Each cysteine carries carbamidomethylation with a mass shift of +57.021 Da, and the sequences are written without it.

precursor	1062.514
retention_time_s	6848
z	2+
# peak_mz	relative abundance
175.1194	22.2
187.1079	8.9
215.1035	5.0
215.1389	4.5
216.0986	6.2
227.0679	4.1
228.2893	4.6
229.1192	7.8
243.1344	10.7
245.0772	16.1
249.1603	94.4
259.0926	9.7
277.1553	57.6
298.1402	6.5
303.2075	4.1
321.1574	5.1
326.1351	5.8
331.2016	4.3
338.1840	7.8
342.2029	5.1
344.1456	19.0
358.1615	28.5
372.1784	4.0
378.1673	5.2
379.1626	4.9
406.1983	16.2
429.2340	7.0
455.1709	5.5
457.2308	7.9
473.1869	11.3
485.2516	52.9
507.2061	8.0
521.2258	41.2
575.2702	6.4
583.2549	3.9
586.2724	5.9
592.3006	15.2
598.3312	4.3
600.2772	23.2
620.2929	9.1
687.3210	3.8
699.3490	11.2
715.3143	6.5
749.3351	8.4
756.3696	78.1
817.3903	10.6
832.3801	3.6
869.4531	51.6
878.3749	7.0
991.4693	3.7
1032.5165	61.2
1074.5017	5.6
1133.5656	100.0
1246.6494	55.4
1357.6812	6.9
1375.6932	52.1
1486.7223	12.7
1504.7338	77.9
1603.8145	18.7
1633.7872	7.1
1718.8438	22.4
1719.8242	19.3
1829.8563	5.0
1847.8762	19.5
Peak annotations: 175.1194 [y1 +R], 338.1840 [y2 +Y], 485.2516 [y3 +F], 600.2772 [y4 +D], 699.3490 [y5 +V], 756.3696 [y6 +G], 869.4531 [y7 +L], 1032.5165 [y8 +Y], 1133.5656 [y9 +T], 1246.6494 [y10 +L], 1375.6932 [y11 +E], 1504.7338 [y12 +E], 1603.8145 [y13 +V], 1718.8438 [y14 +D], 1847.8762 [y15 +E], 277.1553 [b2 +YL], 406.1983 [b3 +E], 521.2258 [b4 +D], 620.2929 [b5 +V], 749.3351 [b6 +E], 878.3749 [b7 +E], 991.4693 [b8 +L], 321.1574 [y2-17], 583.2549 [y4-17], 1357.6812 [y11-18], 1486.7223 [y12-18], 1829.8563 [y15-18], 1074.5017 [b9-18], 249.1603 [a2], 592.3006 [a5], 187.1079 [int DV-28], 215.1035 [int DV], 215.1389 [int LT], 227.0679 [int ED-18], 229.1192 [int VE], 243.1344 [int LE], 245.0772 [int ED], 259.0926 [int EE], 326.1351 [int EDV-18], 344.1456 [int EDV], 358.1615 [int LED], 372.1784 [int EEL], 457.2308 [int LEDV], 473.1869 [int EDVE]
Sequence: YLEDVEELTYLGVDFYR 0.99
Chemical formula: C99H142N20O32
Protein: beta-glucosidase (692627, Q86D78)
Protein positions: 79-95
Taxon: Bombyx mori
Measured neutral mass: 2123.013 Da
Order taken from the database: Y1-L2

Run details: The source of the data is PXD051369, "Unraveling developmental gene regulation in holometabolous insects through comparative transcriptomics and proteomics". Taxonomy: Bombyx mori. Conditions of this sample: material: whole animal; time: pupa, day 3 post-pupation; stage: pupa. Peptides were produced with trypsin as the protease. Precursors were fragmented using HCD; instrument: Orbitrap Exploris 480.